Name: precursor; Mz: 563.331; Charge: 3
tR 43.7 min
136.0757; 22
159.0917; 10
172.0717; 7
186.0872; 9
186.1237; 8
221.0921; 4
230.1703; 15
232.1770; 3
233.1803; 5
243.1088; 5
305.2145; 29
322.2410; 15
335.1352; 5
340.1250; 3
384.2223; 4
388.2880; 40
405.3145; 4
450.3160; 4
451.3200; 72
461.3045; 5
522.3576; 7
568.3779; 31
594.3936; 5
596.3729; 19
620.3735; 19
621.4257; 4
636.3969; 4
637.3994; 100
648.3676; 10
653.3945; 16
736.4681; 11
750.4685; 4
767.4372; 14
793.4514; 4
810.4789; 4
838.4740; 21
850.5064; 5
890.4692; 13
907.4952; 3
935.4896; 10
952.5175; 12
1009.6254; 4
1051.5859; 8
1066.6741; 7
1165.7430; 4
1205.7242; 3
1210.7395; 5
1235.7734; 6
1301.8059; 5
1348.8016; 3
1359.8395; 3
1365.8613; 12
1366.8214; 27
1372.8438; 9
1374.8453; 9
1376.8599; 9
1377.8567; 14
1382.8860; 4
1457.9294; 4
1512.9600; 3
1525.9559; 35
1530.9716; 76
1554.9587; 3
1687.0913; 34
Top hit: K(+304.21)YGNANVWK(+304.21) (90%); or (+304.21)-KYGNANVWK(+304.21) (5%)
The site of the modification is ambiguous.
Modified residues: a TMTpro tag on K1 and a TMTpro tag on K9 | Matched intensity: 50% | Bonds covered: 7 of 8
Labelled peaks (top candidate): 136.0757 (imm(Y)) | 159.0917 (imm(W)) | 172.0717 (int(GN)) | 186.0872 (int(NA)) | 221.0921 (int(YG)) | 243.1088 (int(GNA)) | 305.2145 (cleaved tag) | 335.1352 (int(YGN)) | 384.2223 (b4++) | 405.3145 (a1) | 451.3200 (y1) | 568.3779 (a2) | 596.3729 (b2) | 620.3735 (y2-NH3) | 637.3994 (y2) | 653.3945 (b3) | 736.4681 (y3) | 767.4372 (b4) | 810.4789 (a5) | 838.4740 (b5) | 850.5064 (y4) | 935.4896 (b6-NH3) | 952.5175 (b6) | 1051.5859 (b7)

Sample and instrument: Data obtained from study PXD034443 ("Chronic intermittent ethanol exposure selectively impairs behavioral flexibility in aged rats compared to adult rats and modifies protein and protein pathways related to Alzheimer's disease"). The specimen is from Rattus norvegicus. Enzyme: trypsin. Data were collected on Q Exactive HF.